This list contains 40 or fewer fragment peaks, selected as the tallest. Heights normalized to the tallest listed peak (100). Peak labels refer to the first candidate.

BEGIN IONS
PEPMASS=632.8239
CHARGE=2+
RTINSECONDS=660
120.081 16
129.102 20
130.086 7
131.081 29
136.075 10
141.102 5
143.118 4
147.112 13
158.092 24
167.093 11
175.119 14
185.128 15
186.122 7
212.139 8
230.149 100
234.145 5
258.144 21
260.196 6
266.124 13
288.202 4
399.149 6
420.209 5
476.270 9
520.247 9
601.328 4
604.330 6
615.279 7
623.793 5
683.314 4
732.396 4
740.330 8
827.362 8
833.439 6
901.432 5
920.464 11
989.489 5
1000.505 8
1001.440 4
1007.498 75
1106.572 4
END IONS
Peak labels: 129.102 [y1-H2O]; 130.086 [y1-NH3]; 131.081 [a1]; 147.112 [y1]; 230.149 [a2]; 258.144 [b2]; 260.196 [y2]; 476.270 [y4]; 604.330 [y5]; 833.439 [y7]; 920.464 [y8]; 989.489 [y9-H2O]; 1007.498 [y9]; 1106.572 [y10]
Sequence: [Carbamidomethyl]-TVSSTQQSELK
Chance of being right: 60%
Alternatives: -
Measured neutral mass: 1263.633 Da

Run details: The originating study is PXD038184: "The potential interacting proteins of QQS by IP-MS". Sample: Arabidopsis thaliana. Recorded for this sample: material: anthers; time: flower stage 12-15; extract: immunoprecipitate. The proteins were cleaved with trypsin. The mass spectrometer used was LTQ, with HCD as the fragmentation method.